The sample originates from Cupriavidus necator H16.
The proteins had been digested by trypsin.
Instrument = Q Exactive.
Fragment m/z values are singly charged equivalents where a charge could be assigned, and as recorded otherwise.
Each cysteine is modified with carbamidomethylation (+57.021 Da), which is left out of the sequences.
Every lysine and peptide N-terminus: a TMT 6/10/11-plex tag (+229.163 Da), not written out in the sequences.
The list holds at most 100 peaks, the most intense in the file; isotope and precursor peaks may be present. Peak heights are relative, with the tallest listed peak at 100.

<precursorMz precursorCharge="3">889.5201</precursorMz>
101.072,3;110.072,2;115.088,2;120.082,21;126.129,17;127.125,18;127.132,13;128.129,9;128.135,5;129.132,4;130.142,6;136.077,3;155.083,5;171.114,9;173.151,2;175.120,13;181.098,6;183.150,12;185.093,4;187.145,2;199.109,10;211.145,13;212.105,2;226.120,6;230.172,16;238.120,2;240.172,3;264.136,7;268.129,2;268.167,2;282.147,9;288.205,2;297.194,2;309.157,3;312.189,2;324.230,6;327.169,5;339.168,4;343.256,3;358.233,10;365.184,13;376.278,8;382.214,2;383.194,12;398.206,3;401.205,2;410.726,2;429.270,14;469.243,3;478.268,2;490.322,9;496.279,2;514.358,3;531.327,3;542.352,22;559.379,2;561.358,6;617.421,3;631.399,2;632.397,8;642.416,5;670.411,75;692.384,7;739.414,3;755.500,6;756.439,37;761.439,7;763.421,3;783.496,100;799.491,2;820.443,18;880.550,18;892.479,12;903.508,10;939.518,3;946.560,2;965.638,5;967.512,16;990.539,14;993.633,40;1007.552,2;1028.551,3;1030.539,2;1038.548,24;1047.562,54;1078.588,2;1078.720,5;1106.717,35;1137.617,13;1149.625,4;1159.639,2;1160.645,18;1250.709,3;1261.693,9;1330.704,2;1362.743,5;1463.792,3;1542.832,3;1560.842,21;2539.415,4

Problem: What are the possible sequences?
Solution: QALQLPLLPTTTIGSFPQTAAIR
Assignment confidence: 99%

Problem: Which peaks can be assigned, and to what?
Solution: 101.072 -> immonium Q, 120.082 -> immonium F, 126.129 -> reporter, 127.125 -> reporter, 127.132 -> reporter, 128.129 -> reporter, 128.135 -> reporter, 129.132 -> reporter, 130.142 -> reporter, 171.114 -> internal IG, 175.120 -> y1+, 181.098 -> internal PT-H2O, 183.150 -> internal LP-CO, 199.109 -> internal PT, 211.145 -> internal LP, 226.120 -> internal PQ, 230.172 -> cleaved tag, 288.205 -> y2+, 309.157 -> internal PQT-H2O, 324.230 -> internal LPL, 327.169 -> internal PQT, 358.233 -> b1+, 398.206 -> internal PQTA, 401.205 -> internal PTTT, 429.270 -> b2+, 469.243 -> internal PQTAA, 514.358 -> a3+, 531.327 -> y5+, 542.352 -> b3+, 642.416 -> a4+, 670.411 -> b4+, 739.414 -> y7-NH3+, 755.500 -> a5+, 756.439 -> y7+, 783.496 -> b5+, 880.550 -> b6+, 903.508 -> y8+, 965.638 -> a7+, 990.539 -> y9+, 993.633 -> b7+, 1030.539 -> y10-NH3+, 1047.562 -> y10+, 1078.720 -> a8+, 1106.717 -> b8+, 1160.645 -> y11+, 1261.693 -> y12+, 1362.743 -> y13+, 1463.792 -> y14+, 1542.832 -> y15-H2O+, 1560.842 -> y15+

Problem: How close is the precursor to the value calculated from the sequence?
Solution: Calculation gives m/z 889.5196, hence an error of +0.6 ppm.

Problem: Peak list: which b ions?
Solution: b1, b2, b3, b4, b5, b6, b7 and b8.

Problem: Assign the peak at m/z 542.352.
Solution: At m/z 542.352: b3+, corresponding to the first 3 residues (QAL), charge 1+.